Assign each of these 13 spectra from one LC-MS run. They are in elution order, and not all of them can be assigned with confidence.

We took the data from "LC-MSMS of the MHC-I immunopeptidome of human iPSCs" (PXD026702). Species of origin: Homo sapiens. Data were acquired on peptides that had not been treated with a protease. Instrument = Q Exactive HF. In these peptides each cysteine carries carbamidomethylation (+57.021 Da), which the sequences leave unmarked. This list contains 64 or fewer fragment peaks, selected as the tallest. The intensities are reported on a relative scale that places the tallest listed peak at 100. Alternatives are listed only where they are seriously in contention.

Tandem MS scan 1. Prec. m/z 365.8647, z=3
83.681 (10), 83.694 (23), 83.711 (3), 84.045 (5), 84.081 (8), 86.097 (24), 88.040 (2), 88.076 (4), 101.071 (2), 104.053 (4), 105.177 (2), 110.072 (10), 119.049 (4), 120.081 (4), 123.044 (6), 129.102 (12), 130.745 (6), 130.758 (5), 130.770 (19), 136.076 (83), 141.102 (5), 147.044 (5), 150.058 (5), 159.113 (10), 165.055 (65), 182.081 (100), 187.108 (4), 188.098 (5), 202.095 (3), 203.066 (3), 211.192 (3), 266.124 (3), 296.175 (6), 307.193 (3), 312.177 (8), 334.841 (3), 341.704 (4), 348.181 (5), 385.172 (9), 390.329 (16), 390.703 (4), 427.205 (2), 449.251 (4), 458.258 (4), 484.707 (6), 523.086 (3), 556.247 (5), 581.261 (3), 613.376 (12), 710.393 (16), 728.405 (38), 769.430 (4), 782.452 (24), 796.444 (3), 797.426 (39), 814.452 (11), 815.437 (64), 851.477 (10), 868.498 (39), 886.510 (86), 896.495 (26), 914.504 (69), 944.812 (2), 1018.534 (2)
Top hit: RKKEADSVY, probability 0.99
From protein: Protein SON (SON, P18583)
Neutral mass: 1094.572 Da
Stretches of unproven order: R1-A5
Annotated peaks:
ion	m/z
y1	182.081
b5	613.376
b5++	307.193
b6	728.405
b7	815.437
b8	914.504
b6-H2O	710.393
b7-H2O	797.426
b8-H2O	896.495
a8	886.510
int(SV-CO)	159.113
int(SV)	187.108
int(DS)	203.066
E-H2O immonium	84.045
K-NH3 immonium	84.081
D immonium	88.040
Y immonium	136.076

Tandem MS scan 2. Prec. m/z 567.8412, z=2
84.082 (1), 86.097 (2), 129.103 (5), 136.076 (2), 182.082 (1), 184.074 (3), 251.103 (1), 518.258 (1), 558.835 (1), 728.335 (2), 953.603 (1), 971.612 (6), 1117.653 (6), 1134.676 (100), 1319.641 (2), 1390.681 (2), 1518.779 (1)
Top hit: LKRQGRTLY, probability 0.60 or something else, probability 0.40
Neutral mass: 1133.668 Da
Annotated peaks:
ion	m/z
y1	182.082
b8	953.603
parent-H2O++	558.835
parent	1134.676
K-NH3 immonium	84.082
L/I immonium	86.097
Y immonium	136.076

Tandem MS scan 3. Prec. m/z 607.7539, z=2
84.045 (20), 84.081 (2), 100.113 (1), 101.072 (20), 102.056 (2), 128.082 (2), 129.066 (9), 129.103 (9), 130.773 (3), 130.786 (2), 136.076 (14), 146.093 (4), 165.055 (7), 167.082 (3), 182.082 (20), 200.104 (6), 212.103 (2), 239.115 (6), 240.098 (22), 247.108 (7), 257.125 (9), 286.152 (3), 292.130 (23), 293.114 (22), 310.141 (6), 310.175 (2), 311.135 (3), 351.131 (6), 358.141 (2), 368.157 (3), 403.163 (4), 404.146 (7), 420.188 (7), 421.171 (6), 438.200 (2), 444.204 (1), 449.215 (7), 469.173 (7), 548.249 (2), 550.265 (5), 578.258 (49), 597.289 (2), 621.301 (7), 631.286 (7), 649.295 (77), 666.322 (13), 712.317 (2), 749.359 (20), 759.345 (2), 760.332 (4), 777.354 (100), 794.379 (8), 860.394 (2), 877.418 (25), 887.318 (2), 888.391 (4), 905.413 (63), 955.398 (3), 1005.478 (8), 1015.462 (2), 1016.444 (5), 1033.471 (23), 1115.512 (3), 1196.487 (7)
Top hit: QMDQDEGTKY, probability 0.90
From protein: Conserved oligomeric Golgi complex subunit 3 (COG3, Q96JB2)
Neutral mass: 1213.493 Da
Stretches of unproven order: Q1-M2, D3-Q4, E6-T8
Annotated peaks:
ion	m/z
y1	182.082
y2	310.175
y5	597.289
y6	712.317
y8	955.398
b8-H2O	887.318
a1	101.072
E-H2O immonium	84.045
K-NH3 immonium	84.081
E immonium	102.056
Y immonium	136.076
Probable second peptide in the scan: REYEAQQQY (2+, m/z 607.78): b2 286.152, y2 310.141, y3 438.200, b3 449.215, b4 578.258, b5 649.295, b6 777.354, b7 905.413, b8 1033.471

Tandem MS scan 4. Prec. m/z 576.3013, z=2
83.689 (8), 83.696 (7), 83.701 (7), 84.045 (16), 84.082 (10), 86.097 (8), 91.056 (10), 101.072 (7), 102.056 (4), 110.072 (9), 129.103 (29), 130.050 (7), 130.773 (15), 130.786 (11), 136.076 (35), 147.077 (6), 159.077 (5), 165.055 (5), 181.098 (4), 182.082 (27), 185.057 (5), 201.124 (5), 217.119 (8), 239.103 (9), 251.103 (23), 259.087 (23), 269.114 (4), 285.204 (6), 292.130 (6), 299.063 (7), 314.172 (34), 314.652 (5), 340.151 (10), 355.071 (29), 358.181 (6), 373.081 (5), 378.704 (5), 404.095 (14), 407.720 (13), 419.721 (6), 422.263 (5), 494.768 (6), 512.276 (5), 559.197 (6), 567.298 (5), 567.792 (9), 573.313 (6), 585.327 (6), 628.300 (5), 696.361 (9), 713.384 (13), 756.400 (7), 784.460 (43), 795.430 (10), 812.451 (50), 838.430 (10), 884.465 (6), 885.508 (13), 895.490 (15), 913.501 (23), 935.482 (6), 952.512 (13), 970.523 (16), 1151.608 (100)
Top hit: RKHYQVTGY, probability 0.99
From protein: Protein O-mannosyl-transferase 2 (POMT2, Q9UKY4)
Neutral mass: 1150.588 Da
Stretches of unproven order: R1-K2
Annotated peaks:
ion	m/z
y1	182.082
y2	239.103
y3	340.151
b2	285.204
b3	422.263
b4	585.327
b5	713.384
b6	812.451
b7	913.501
b8	970.523
b5-NH3	696.361
b6-NH3	795.430
b7-H2O	895.490
b8-H2O	952.512
a6	784.460
a7	885.508
parent-H2O++	567.298
parent-NH3++	567.792
Q-NH3 immonium	84.045
K-NH3 immonium	84.082
Q immonium	101.072
H immonium	110.072
Y immonium	136.076

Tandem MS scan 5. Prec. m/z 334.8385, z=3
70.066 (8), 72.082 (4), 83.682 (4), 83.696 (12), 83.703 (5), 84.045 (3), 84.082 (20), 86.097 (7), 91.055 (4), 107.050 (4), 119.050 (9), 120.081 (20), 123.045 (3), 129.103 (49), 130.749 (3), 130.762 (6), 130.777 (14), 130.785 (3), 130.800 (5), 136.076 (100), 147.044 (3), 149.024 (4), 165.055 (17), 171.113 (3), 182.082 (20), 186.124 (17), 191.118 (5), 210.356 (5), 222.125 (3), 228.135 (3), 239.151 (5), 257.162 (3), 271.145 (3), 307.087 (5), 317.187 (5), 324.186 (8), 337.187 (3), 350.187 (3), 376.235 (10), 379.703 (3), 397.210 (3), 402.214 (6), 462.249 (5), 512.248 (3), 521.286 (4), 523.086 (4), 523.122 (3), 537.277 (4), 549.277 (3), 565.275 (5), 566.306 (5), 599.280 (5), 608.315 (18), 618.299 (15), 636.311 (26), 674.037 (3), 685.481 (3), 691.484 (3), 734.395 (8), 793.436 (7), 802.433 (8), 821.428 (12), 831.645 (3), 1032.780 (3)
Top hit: GKAFSRSSY, probability 0.99
Neutral mass: 1001.494 Da
Stretches of unproven order: G1-K2
Annotated peaks:
ion	m/z
y1	182.082
y4	512.248
y5	599.280
b2	186.124
b3	257.162
b6++	324.186
b7	734.395
b8	821.428
b3-H2O	239.151
b8-H2O++	402.214
a8	793.436
int(AFSR)	462.249
K-NH3 immonium	84.082
F immonium	120.081
Y immonium	136.076

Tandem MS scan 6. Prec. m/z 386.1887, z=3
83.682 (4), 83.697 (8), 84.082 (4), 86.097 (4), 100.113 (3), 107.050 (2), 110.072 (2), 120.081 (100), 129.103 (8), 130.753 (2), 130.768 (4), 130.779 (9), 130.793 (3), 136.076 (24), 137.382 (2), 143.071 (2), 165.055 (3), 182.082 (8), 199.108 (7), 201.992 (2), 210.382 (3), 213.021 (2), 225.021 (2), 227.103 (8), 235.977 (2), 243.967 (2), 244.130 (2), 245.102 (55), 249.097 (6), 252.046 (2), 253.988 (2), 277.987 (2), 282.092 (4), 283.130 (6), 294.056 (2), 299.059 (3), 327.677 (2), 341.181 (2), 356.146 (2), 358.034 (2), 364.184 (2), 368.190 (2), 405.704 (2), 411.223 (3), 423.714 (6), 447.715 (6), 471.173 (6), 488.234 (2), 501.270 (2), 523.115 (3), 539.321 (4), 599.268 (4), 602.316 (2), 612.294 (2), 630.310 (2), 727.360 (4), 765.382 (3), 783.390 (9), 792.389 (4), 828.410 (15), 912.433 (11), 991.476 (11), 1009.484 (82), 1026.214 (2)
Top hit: FPEEDKKTY, probability 0.99
From protein: NADH dehydrogenase [ubiquinone] 1 subunit C2 (NDUFC2, O95298)
Neutral mass: 1155.544 Da
Stretches of unproven order: none
Annotated peaks:
ion	m/z
y1	182.082
y2	283.130
y3	411.223
y4	539.321
y5++	327.677
y6	783.390
y7	912.433
y8	1009.484
y6-H2O	765.382
y7-H2O++	447.715
y8-H2O	991.476
int(PE-CO)	199.108
int(PE)	227.103
int(DK)	244.130
int(PEE)	356.146
int(PEED)	471.173
int(EDKK)	501.270
int(PEEDK)	599.268
int(PEEDKK)	727.360
K-NH3 immonium	84.082
F immonium	120.081
Y immonium	136.076

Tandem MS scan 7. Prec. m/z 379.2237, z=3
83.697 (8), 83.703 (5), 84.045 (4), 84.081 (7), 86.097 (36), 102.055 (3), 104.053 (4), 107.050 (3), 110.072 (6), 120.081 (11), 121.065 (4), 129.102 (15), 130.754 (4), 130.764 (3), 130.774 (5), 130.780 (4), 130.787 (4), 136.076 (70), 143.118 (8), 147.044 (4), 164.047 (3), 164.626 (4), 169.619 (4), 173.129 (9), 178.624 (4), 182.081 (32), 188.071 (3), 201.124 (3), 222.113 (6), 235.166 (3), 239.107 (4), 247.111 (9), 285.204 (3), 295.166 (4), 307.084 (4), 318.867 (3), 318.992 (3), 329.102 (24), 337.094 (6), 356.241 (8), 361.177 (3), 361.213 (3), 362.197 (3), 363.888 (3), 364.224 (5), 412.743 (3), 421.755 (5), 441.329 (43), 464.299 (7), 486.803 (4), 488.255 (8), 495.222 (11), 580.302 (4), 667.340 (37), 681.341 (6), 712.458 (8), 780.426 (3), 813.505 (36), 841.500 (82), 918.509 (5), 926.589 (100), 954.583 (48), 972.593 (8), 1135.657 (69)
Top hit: RKAISRELY, probability 0.99
From protein: Protein BUD31 homolog (BUD31, P41223)
Neutral mass: 1134.649 Da
Stretches of unproven order: R1-K2, S5-R6
Annotated peaks:
ion	m/z
y1	182.081
y2	295.166
y5	667.340
y6	780.426
b2	285.204
b3	356.241
b3++	178.624
b4++	235.166
b6	712.458
b7	841.500
b8	954.583
b3-H2O++	169.619
b7-NH3++	412.743
a7	813.505
a8	926.589
parent	1135.657
int(IS-CO)	173.129
int(IS)	201.124
E-H2O immonium	84.045
K-NH3 immonium	84.081
L/I immonium	86.097
E immonium	102.055
Y immonium	136.076

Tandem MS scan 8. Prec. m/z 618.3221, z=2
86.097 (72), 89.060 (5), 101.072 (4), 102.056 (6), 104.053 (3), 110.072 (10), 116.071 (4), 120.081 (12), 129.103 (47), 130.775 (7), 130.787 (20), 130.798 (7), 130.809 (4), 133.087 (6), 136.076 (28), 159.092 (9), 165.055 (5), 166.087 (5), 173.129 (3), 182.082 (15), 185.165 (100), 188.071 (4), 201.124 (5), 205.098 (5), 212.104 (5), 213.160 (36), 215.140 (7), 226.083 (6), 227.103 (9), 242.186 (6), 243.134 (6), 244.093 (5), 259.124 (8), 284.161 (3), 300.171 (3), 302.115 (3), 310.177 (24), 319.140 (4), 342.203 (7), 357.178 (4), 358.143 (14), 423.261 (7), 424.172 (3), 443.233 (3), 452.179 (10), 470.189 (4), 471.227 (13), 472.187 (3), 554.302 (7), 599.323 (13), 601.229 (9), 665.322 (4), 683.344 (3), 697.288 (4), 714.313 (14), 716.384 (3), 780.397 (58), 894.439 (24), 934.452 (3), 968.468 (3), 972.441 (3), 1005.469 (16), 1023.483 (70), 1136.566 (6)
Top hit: VIENPEMLKY, probability 0.99
From protein: Protein HIRA (HIRA, P54198)
Neutral mass: 1234.630 Da
Stretches of unproven order: none
Annotated peaks:
ion	m/z
y1	182.082
y2	310.177
y3	423.261
y4	554.302
y5	683.344
y6	780.397
y7	894.439
y8	1023.483
y9	1136.566
b2	213.160
b3	342.203
y8-H2O	1005.469
a2	185.165
int(NP)	212.104
int(IE-CO)	215.140
int(EN-H2O)	226.083
int(PE)	227.103
int(LK)	242.186
int(IE)	243.134
int(EN)	244.093
int(IEN)	357.178
int(PEM)	358.143
int(ENPE)	470.189
int(PEML)	471.227
int(NPEM)	472.187
int(PEMLK)	599.323
L/I immonium	86.097
E immonium	102.056
M immonium	104.053
Y immonium	136.076

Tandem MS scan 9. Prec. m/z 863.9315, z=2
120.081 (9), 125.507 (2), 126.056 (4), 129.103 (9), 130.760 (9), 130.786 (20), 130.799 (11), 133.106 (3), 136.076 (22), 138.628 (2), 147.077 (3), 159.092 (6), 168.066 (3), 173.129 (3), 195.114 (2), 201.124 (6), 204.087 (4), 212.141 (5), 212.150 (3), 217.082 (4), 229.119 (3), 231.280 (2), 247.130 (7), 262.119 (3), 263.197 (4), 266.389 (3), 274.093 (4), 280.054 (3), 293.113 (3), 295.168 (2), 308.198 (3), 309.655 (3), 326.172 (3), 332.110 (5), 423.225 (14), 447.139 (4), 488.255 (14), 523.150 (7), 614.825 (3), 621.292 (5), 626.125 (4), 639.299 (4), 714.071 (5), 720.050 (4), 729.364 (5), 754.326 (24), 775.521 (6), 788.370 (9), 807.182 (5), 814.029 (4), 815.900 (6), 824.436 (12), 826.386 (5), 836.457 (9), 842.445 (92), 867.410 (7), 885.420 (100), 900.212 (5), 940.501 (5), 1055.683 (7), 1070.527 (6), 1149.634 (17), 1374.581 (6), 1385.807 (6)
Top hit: KLMDPGSLPPLDSEDL, probability 0.90
From protein: ETS translocation variant 4 (ETV4, P43268)
Neutral mass: 1725.848 Da
Stretches of unproven order: K1-D4, P5-S7, P10-L11, D12-E14, D15-L16
Annotated peaks:
ion	m/z
y2	247.130
y7	788.370
y8	885.420
b4	488.255
b7	729.364
b8	842.445
b11	1149.634
y2-H2O	229.119
y8-H2O	867.410
b8-H2O	824.436
int(SL-CO)	173.129
int(PP)	195.114
int(SL)	201.124
int(SE)	217.082
int(LPP)	308.198
int(PLD)	326.172
int(DSE)	332.110
int(PPLD)	423.225
int(DSED)	447.139
int(PPLDSE)	639.299

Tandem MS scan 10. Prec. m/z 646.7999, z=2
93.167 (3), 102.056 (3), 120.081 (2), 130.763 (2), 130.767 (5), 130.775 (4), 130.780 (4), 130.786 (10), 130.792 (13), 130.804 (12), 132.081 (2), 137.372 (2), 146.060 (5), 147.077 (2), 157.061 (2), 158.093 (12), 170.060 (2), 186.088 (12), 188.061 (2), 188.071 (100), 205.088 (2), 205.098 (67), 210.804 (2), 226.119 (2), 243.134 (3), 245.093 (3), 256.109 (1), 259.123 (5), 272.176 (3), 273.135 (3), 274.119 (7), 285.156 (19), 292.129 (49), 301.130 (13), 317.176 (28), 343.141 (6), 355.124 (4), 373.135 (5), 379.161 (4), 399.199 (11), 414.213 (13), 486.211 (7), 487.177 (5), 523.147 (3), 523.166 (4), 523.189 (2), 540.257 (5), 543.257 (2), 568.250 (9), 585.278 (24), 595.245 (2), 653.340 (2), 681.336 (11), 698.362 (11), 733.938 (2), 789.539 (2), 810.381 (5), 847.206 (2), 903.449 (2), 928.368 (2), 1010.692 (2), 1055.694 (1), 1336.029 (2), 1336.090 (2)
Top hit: NAVNWIESSSW, probability 0.99
From protein: Hydroxymethylglutaryl-CoA synthase, cytoplasmic (HMGCS1, Q01581)
Neutral mass: 1291.585 Da
Stretches of unproven order: N1-A2, E7-S8
Annotated peaks:
ion	m/z
y1	205.098
y2	292.129
y3	379.161
b2	186.088
b3	285.156
b4	399.199
b5	585.278
b6	698.362
y2-H2O	274.119
b5-NH3	568.250
b6-NH3	681.336
b7-NH3	810.381
a2	158.093
int(IE)	243.134
int(NW-CO)	273.135
int(NW)	301.130
int(NWI)	414.213
int(NWIE)	543.257
E immonium	102.056

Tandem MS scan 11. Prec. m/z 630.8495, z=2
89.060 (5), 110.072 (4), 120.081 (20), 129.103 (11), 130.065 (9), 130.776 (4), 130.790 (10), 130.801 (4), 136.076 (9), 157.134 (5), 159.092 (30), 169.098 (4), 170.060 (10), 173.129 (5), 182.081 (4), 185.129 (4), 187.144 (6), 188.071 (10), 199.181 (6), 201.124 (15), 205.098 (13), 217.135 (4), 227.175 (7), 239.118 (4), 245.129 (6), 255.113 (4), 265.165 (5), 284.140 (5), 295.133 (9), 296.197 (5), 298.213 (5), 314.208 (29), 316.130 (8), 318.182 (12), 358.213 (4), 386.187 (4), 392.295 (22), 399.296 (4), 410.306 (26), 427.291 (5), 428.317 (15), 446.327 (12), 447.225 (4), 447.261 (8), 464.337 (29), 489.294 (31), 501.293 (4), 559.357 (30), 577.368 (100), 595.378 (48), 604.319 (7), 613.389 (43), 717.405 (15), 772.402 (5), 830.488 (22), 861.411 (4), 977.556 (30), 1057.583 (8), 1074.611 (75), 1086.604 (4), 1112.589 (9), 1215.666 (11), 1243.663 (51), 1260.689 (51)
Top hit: WPFLIDKRW, probability 0.99
From protein: Methionine adenosyltransferase 2 subunit beta (MAT2B, Q9NZL9)
Neutral mass: 1259.684 Da
Stretches of unproven order: K7-R8
Annotated peaks:
ion	m/z
y1	205.098
y3	489.294
y4	604.319
y5	717.405
y6	830.488
y7	977.556
y8	1074.611
b2	284.140
b6	772.402
y8-NH3	1057.583
parent	1260.689
int(PFL)	358.213
F immonium	120.081
W immonium	159.092

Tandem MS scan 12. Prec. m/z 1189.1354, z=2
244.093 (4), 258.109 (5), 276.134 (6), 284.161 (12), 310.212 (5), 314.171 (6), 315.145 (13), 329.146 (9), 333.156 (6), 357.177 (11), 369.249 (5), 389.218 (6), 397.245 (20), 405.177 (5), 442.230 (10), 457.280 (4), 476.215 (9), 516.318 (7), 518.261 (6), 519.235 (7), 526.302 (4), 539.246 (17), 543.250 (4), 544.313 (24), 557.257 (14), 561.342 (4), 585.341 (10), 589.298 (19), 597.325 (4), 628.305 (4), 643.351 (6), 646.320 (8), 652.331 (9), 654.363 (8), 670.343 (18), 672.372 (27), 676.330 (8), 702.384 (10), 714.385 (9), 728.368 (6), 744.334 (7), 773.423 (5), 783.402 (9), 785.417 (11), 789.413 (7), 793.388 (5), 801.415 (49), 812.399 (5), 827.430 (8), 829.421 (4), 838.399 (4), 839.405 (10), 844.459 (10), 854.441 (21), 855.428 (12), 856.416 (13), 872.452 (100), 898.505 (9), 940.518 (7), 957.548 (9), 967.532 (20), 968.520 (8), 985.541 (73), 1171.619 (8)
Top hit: not identified
Neutral mass: 2376.256 Da

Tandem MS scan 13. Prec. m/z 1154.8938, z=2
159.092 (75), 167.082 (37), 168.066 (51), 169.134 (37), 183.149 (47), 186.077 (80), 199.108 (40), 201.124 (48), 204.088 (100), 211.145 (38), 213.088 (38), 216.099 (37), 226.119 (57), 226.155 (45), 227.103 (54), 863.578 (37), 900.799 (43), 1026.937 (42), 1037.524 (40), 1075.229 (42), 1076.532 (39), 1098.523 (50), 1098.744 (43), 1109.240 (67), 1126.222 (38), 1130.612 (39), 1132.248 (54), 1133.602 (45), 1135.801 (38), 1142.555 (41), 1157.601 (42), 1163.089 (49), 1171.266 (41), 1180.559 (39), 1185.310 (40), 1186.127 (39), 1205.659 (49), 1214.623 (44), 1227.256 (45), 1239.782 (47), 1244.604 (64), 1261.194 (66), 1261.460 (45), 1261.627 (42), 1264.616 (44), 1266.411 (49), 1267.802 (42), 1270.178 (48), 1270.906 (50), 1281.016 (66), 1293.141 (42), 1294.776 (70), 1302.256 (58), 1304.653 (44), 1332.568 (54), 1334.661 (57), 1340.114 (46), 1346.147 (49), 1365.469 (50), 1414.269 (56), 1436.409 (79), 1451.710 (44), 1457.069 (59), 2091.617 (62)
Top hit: none found
Neutral mass: 2307.773 Da